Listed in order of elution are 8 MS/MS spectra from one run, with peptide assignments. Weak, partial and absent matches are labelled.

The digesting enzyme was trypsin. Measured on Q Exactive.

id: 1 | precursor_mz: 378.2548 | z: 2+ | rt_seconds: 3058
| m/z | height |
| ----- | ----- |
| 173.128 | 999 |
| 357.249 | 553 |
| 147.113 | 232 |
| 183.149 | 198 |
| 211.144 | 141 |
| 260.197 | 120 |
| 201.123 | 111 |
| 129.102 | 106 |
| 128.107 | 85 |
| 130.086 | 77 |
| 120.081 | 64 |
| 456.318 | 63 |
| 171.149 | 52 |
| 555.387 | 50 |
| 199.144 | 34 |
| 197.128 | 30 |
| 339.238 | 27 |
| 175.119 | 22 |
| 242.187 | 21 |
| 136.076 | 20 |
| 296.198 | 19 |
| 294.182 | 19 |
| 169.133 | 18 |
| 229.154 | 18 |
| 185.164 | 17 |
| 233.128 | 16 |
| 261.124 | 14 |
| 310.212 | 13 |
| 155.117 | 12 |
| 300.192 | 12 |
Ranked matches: none found
Neutral mass: 754.495 Da

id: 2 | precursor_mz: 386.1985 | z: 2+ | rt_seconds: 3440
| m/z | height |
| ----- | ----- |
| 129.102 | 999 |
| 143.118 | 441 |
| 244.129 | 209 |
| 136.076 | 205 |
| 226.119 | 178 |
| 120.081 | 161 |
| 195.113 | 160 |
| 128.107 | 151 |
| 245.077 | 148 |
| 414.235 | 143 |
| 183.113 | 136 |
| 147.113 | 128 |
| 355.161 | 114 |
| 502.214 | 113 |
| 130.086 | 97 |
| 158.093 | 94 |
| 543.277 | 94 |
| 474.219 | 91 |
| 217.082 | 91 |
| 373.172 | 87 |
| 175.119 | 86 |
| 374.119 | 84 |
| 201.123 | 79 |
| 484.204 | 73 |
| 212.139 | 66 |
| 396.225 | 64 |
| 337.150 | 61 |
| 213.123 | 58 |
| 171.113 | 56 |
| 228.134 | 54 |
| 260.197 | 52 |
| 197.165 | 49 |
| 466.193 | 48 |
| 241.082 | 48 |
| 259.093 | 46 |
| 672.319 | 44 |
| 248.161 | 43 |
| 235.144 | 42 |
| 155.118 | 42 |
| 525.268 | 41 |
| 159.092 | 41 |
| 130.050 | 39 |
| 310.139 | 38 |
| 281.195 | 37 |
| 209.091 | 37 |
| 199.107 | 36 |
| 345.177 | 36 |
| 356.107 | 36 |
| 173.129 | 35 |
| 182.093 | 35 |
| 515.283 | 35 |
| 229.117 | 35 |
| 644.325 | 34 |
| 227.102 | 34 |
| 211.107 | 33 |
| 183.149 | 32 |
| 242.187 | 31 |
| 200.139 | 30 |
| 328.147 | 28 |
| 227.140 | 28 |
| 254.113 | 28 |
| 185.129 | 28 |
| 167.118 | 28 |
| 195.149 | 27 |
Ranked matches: unknown
Neutral mass: 770.382 Da

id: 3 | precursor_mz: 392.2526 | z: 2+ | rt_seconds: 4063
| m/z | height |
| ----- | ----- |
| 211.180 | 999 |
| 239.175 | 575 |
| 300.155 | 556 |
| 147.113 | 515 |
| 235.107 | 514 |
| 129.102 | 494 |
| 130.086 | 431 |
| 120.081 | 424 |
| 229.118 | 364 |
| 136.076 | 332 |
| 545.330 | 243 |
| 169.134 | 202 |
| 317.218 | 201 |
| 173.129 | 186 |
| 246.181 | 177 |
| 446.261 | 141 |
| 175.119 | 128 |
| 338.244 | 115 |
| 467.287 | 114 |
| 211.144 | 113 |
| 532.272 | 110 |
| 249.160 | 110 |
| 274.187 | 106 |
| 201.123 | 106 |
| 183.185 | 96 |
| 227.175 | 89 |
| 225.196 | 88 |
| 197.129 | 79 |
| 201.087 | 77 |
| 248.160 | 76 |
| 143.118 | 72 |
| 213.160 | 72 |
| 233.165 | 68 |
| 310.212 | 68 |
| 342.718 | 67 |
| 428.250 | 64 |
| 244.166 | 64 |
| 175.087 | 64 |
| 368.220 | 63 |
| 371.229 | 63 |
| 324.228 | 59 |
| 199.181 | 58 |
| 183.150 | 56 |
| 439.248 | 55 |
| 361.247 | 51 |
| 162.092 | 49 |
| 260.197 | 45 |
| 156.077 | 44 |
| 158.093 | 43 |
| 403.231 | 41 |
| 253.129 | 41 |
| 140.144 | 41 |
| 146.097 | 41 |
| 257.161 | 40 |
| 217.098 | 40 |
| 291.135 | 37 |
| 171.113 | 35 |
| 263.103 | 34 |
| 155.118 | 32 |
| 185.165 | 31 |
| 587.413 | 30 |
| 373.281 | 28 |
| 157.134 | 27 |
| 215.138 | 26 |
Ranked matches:
  VPLLDVK - low, 45%
Neutral mass: 782.491 Da
Marked peaks: y1-18 at 129.102, y1-17 at 130.086, y1 at 147.113, a2 at 169.134, b2 at 197.129, y2 at 246.181, b3 at 310.212, y6(2+) at 342.718

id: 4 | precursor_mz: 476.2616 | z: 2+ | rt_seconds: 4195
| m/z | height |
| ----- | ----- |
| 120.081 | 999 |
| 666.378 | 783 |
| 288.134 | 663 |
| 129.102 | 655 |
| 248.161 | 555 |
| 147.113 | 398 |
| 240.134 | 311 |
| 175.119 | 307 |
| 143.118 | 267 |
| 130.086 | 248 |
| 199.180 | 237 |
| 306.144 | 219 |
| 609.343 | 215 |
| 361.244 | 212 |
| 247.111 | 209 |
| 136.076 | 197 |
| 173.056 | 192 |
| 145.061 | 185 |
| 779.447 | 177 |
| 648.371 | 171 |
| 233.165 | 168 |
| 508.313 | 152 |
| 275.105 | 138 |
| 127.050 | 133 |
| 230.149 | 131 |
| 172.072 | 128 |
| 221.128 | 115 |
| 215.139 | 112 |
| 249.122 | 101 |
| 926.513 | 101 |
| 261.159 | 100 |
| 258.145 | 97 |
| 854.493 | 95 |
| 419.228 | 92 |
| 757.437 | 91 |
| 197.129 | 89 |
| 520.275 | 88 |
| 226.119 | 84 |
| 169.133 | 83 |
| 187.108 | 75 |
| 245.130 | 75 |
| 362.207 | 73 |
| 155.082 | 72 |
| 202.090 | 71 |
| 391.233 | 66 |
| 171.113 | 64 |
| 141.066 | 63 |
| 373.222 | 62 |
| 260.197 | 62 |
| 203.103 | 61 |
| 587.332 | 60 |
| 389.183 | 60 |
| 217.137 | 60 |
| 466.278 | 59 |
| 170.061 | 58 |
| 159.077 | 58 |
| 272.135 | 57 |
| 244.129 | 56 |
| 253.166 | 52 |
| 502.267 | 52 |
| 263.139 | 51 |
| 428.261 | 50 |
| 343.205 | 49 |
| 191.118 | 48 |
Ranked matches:
  TTTGM[+15.9949]ALLK - very low, 30%
  KMIEKM[+15.9949]R - very low, 10%
More than one peptide fits the precursor and some of the fragments.
Neutral mass: 950.509 Da
Marked peaks (first sequence): y1-18 at 129.102, y1-17 at 130.086, y1 at 147.113, b2 at 203.103, y2 at 260.197, y6 at 648.371

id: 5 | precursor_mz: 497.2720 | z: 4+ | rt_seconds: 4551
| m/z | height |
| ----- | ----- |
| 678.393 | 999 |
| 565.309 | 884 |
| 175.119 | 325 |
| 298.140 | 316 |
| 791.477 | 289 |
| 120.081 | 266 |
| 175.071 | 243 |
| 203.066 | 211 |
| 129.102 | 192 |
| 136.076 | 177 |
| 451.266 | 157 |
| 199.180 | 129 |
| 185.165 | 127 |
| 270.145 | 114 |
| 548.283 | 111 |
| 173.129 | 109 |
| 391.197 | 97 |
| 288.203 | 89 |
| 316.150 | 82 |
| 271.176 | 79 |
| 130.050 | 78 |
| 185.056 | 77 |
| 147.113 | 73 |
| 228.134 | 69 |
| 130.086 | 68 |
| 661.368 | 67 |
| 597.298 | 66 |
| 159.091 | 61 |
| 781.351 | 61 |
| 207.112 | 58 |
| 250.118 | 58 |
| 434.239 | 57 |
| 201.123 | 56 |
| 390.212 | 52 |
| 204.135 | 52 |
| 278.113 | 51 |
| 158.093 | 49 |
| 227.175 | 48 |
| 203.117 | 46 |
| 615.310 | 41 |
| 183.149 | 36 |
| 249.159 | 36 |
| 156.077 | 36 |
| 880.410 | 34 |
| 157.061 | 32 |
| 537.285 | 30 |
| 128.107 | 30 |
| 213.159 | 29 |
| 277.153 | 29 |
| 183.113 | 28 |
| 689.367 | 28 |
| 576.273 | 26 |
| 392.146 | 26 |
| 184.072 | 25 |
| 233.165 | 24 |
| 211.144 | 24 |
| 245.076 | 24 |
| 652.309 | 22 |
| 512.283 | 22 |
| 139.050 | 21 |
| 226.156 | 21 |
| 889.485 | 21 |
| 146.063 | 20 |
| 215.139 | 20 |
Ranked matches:
  ETRLDIAGSLEGHLSFLK - low, 55%
Neutral mass: 1985.059 Da
Marked peaks: imm F at 120.081, y1-18 at 129.102, y1-17 at 130.086, y1 at 147.113, y3(2+) at 204.135, b5-18 at 597.298, b5 at 615.310

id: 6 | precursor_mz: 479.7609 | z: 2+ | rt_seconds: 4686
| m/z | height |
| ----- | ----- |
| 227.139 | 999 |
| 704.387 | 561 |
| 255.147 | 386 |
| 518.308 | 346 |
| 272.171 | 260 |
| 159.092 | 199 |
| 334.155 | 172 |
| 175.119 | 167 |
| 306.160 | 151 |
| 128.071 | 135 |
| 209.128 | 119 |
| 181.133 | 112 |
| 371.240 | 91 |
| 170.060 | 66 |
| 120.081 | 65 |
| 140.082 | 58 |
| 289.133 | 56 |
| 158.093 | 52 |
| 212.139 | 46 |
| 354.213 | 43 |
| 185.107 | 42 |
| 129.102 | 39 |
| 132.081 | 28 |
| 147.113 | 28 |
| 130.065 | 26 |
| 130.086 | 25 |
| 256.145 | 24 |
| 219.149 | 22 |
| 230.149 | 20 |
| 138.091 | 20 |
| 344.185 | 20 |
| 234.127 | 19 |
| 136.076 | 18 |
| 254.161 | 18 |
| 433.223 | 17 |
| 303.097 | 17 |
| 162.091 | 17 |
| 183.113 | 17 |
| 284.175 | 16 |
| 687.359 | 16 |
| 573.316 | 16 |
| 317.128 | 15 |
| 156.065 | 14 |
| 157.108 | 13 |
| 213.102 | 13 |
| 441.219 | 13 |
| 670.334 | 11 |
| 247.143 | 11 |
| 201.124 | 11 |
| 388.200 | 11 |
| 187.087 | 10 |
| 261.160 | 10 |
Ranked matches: not identified
Neutral mass: 957.507 Da

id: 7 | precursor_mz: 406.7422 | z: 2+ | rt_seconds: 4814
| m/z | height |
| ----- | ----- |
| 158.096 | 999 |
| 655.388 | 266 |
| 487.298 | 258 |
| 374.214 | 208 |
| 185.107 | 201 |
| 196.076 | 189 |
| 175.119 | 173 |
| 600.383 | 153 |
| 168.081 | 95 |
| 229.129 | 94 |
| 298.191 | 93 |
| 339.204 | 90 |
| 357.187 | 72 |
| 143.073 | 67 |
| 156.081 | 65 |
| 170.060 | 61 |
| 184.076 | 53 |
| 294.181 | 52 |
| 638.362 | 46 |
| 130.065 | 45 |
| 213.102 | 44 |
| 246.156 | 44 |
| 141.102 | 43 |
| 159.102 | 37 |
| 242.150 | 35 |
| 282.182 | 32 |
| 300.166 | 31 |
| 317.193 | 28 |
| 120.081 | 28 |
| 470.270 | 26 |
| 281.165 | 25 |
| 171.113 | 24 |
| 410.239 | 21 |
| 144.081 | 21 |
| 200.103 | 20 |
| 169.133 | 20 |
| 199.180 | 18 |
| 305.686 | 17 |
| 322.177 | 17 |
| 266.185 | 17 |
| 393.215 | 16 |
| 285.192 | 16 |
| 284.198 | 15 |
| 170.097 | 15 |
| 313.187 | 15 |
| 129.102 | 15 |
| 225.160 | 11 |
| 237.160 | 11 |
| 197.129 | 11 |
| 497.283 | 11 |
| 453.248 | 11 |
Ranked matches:
  GLWLPAR - low, 60%
  LREAPAR - very low, 5%
More than one peptide fits the precursor and some of the fragments.
Neutral mass: 811.470 Da
Marked peaks (first sequence): b2 at 171.113, y1 at 175.119, y2-17 at 229.129, y2 at 246.156, b3 at 357.187, b4 at 470.270, b6 at 638.362

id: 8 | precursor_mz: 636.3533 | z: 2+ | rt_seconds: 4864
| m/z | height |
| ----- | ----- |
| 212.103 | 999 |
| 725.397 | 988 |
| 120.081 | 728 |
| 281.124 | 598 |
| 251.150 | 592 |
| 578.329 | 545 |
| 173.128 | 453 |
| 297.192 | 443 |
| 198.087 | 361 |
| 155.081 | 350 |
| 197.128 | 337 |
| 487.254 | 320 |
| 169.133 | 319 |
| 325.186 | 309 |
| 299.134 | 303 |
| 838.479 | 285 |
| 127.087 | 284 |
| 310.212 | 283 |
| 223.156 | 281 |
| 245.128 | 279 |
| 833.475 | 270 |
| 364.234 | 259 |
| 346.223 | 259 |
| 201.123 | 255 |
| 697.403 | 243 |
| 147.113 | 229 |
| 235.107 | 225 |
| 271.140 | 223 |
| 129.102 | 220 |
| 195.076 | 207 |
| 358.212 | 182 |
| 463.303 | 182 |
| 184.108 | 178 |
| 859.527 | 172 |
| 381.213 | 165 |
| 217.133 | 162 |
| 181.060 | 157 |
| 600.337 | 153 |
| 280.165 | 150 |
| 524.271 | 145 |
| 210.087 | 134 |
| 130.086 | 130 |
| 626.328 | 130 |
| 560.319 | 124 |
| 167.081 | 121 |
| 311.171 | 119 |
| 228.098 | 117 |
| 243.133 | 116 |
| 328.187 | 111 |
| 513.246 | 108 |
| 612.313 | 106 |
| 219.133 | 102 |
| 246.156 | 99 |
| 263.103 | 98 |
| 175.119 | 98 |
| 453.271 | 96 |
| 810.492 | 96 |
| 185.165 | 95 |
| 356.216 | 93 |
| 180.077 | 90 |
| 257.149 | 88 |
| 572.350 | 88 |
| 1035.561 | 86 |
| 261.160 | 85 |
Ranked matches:
  HLLVDFLQSLS - fairly high, 95%
Chemical formula: C59H94N14O17; Precursor mass error: -0.1 ppm; Neutral mass: 1270.692 Da
Marked peaks: imm F at 120.081, y2-18 at 201.123, y2 at 219.133, a2 at 223.156, b2 at 251.150, int LVD at 328.187, b3-18 at 346.223, b3 at 364.234, b4 at 463.303, b5-18 at 560.319, b5 at 578.329, a6 at 697.403, b6 at 725.397, a7 at 810.492, b7 at 838.479, b9-18 at 1035.561